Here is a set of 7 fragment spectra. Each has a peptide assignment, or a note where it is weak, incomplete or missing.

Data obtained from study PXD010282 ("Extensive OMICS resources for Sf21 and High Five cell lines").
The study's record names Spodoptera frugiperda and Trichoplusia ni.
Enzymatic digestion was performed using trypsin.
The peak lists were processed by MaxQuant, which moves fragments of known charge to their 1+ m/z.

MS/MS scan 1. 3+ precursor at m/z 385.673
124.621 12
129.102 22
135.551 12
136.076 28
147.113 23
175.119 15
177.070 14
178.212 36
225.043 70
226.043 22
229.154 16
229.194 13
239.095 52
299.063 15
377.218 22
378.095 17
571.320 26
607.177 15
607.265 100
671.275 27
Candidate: no confident match

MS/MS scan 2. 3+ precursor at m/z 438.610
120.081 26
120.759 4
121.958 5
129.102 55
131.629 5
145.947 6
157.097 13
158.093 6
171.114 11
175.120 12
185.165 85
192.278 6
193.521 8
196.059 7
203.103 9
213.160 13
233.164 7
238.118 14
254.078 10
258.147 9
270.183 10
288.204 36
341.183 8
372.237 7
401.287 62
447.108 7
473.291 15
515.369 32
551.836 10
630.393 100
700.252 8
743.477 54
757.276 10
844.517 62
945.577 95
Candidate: EKIVSIVSGILR - 30%
Peak annotations: y1-NH3 158.093; y1 175.120; b2 258.147; y2 288.204; y3 401.287; y8 844.517

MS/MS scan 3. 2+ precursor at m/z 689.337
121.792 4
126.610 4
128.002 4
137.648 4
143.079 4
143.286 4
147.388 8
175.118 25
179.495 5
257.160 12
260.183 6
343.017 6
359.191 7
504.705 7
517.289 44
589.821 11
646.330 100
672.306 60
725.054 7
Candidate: unidentified

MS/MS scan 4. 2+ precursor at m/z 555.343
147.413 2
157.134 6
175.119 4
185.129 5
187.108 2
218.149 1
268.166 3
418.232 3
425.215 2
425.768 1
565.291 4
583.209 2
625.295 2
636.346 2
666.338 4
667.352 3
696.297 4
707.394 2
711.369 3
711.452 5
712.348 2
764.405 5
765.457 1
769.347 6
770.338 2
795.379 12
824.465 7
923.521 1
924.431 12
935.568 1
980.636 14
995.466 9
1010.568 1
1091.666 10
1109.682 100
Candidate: EIRPVAVVAR - 70%
Peak annotations: y1 175.119; y8-NH3++ 425.768; y7 711.452; b7 765.457; b9 935.568; y9 980.636; parent 1109.682

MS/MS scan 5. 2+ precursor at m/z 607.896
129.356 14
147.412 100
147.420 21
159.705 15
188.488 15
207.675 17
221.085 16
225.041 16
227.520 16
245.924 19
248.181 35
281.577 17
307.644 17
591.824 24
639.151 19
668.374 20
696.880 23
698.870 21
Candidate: none found

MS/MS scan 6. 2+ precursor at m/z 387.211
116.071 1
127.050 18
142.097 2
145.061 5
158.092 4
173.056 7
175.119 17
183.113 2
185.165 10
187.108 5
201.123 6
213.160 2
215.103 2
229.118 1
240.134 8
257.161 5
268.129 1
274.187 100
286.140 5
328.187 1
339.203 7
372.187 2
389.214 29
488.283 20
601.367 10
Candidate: GDLVDVR - 85%
Peak annotations: a2 145.061; y1-NH3 158.092; b2 173.056; y1 175.119; int(LV-CO) 185.165; int(VD-CO) 187.108; int(DL-CO) 201.123; int(LV) 213.160; int(VD) 215.103; int(DL) 229.118; y2-NH3 257.161; b3-H2O 268.129; y2 274.187; b3 286.140; int(DLV) 328.187; y3-NH3 372.187; y3 389.214; y4 488.283; y5 601.367

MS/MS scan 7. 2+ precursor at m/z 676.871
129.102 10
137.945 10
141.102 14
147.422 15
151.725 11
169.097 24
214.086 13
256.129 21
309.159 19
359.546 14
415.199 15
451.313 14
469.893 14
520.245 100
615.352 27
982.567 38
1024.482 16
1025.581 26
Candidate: unidentified